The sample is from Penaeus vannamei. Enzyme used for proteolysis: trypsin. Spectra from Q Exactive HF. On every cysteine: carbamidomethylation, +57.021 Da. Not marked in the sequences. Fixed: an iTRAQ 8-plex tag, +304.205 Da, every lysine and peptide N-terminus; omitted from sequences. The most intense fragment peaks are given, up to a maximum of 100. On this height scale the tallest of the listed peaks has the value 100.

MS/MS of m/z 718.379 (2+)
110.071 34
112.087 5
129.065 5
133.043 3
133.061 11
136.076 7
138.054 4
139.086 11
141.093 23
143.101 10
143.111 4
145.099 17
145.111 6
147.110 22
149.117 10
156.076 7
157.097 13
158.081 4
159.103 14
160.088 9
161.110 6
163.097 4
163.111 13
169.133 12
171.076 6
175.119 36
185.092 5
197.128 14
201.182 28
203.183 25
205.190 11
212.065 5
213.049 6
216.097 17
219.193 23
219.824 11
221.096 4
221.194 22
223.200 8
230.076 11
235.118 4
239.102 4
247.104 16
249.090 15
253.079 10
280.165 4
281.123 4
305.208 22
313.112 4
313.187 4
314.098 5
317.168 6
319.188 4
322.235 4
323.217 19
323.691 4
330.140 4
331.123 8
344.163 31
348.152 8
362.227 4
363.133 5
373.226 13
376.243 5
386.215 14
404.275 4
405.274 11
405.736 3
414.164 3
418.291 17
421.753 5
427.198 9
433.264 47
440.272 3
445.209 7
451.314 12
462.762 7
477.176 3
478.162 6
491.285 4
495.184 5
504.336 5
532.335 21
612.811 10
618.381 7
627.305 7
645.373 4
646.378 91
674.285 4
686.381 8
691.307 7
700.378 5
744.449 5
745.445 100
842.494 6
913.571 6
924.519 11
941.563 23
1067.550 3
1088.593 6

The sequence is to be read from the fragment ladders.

The precursor at m/z 718.379 with charge 2+ has a neutral mass of 1434.743 Da.

y ladder, starting at 19.018 for water plus a proton, read from the C-terminus:
y1 133.061: +114.043 = N
y2 247.104: +114.043 = N
y3 348.152: +101.048 = T
y4 495.184: +147.032 = M(+15.99)
y6 691.307: +196.123 = a gap consistent with P + V
From the last y ion to the whole peptide (MH+): 744.44 = a gap (residues unknown)

b ions read from the N-terminal end; the starting point is a proton (1.007):
b1 433.264: +432.257 = Q with the terminal +304.21
b2 532.335: +99.071 = V
b3 646.378: +114.043 = N
b4 745.445: +99.067 = V
b5 842.494: +97.049 = P
b6 941.563: +99.069 = V
b7 1088.593: +147.030 = M(+15.99)
Difference between MH+ less water and the last b ion: 329.15 = a gap (residues unknown)

The matched peptide reads QVNVPVM(ox)TNN and has a calculated mass of 1434.744 Da.

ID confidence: 0.99
Peak annotations: y1 at 133.061, y2-NH3 at 230.076, y2 at 247.104, tag ion at 305.208, internal-VNV at 313.187, y3-H2O at 330.140, y3-NH3 at 331.123, internal-PVM(ox) at 344.163, y3 at 348.152, internal-M(ox)TN at 363.133, a1 at 405.274, b1 at 433.264, internal-PVM(ox)T at 445.209, y4-H2O at 477.176, y4-NH3 at 478.162, y4 at 495.184, a2 at 504.336, b2 at 532.335, a3 at 618.381, y6-CH4SO at 627.305, b3 at 646.378, y6-NH3 at 674.285, y6 at 691.307, b4 at 745.445, b5 at 842.494, a6 at 913.571, b6 at 941.563, b7 at 1088.593